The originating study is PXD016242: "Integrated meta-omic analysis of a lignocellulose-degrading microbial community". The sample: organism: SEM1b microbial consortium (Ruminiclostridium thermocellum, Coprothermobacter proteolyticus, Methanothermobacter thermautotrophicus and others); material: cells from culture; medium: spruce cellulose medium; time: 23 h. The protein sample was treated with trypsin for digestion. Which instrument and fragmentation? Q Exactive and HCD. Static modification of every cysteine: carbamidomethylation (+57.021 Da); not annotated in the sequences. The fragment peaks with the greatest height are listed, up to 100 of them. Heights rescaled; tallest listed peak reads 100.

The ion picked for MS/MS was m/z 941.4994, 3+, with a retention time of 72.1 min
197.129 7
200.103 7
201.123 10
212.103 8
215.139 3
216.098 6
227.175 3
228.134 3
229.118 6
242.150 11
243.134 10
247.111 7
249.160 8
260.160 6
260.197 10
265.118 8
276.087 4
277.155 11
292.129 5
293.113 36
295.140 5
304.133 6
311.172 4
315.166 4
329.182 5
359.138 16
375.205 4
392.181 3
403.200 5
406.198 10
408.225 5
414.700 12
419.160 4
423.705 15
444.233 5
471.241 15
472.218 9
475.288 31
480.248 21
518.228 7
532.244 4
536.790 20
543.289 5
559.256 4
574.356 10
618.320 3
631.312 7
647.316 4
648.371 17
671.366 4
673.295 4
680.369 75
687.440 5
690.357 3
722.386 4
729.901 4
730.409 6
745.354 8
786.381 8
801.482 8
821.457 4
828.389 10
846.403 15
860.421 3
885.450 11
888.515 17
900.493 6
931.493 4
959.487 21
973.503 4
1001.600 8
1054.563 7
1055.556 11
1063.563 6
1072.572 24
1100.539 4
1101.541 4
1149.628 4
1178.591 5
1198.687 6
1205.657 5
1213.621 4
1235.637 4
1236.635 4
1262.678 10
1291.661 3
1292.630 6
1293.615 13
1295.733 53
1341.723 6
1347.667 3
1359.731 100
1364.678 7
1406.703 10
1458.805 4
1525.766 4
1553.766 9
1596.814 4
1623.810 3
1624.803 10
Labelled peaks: 260.20 y2 +LK, 475.29 y4 +SQ, 574.36 y5 +V, 687.44 y6 +L, 801.48 y7 +N, 888.52 y8 +S, 1001.60 y9 +L, 1205.66 y11 +GM(ox), 1262.68 y12 +G, 1359.73 y13 +P, 680.37 y13++, 1458.81 y14 +V, 729.90 y14++, 247.11 b2 +VM(ox), 304.13 b3 +G, 403.20 b4 +V, 518.23 b5 +D, 1236.64 b11, 1364.68 b12 +Q, 1198.69 y12-CH4SO, 1295.73 y13-CH4SO, 1341.72 y13-H2O, 648.37 y13-CH4SO++, 671.37 y13-H2O++, 1055.56 b10-H2O, 1347.67 b12-NH3, 375.21 a4, 212.10 int PGG, 311.17 int VPGG, 315.17 int VNT, 329.18 int NTL, 359.14 int PGGM(ox), 419.16 int M(ox)GVD, 559.26 int PGGM(ox)LS, 730.41 y14++ isotope
Potential peptides:
1. VM(ox)GVDVNTLKYQVPGGM(ox)LSNLVSQLK (prob. 99%)
Chemical formula: C123H208N32O39S2; Precursor mass error: +1.6 ppm; Explained intensity: 48%; Cleavages seen: 16 of 25; Protein match: Conserved carboxylase region (Cthe_0701, A3DDA7); Taxon: Acetivibrio thermocellus; Observed mass: 2821.476 Da; Stretches of unproven order: V1-M2, V6-Y11, G16-M17, S23-Q24, L25-K26